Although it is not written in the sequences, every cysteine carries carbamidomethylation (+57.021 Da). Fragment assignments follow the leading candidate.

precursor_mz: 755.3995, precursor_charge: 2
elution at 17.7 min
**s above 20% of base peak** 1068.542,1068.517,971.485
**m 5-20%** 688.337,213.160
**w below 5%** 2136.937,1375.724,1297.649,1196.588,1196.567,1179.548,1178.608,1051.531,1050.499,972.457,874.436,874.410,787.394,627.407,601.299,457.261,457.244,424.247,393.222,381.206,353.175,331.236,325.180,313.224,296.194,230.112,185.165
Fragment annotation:
* 185.165 = a2
* 213.160 = b2
* 230.112 = int TQ
* 296.194 = b3-18
* 424.247 = b4-18
* 457.244 = y4
* 601.299 = y6
* 688.337 = y7
* 787.394 = y8
* 874.436 = y9
* 971.485 = y10
* 1051.531 = y11-17
* 1068.542 = y11
* 1178.608 = y12-18
* 1196.588 = y12
* 1297.649 = y13
Ranking: {"VLTQPPSVSGSPGQR": 0.99}
Modified residues: none; Formula: C64H108N20O22; Precursor mass error: -6.8 ppm; Matched intensity: 52%; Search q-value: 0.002; Precursor neutral mass: 1508.784 Da; Specificity: one end was not made by the enzyme; Residues the ladder does not order: V1-L2, G10-S11, P12-R15

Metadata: Protease used: trypsin. Acquired on TripleTOF 6600.